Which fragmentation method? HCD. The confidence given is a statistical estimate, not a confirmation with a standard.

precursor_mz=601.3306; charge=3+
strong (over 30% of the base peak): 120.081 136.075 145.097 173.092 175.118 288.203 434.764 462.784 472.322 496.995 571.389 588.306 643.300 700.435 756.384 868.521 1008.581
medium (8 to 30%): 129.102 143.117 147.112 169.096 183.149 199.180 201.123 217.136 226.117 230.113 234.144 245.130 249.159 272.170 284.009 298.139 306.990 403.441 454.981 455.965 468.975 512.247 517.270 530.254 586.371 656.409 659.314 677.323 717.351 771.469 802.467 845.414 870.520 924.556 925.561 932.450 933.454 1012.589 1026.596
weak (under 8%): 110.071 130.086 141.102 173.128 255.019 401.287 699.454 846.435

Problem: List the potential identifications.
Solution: TAGATGAFVGTPAEVALIR
Confidence in the match: firm

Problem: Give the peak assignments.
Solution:
| m/z | ion |
|---|---|
| 175.12 | y1 |
| 288.20 | y2 |
| 401.29 | y3 |
| 472.32 | y4 |
| 571.39 | y5 |
| 700.44 | y6 |
| 771.47 | y7 |
| 868.52 | y8 |
| 434.76 | y8^2+ |
| 1026.60 | y10 |
| 173.09 | b2 |
| 230.11 | b3 |
| 530.25 | b7 |
| 677.32 | b8 |
| 1008.58 | y10-H2O |
| 512.25 | b7-H2O |
| 659.31 | b8-H2O |
| 145.10 | a2 |
| 141.10 | int(PA-CO) |
| 169.10 | int(PA) |
| 298.14 | int(PAE) |
| 120.08 | imm(F) |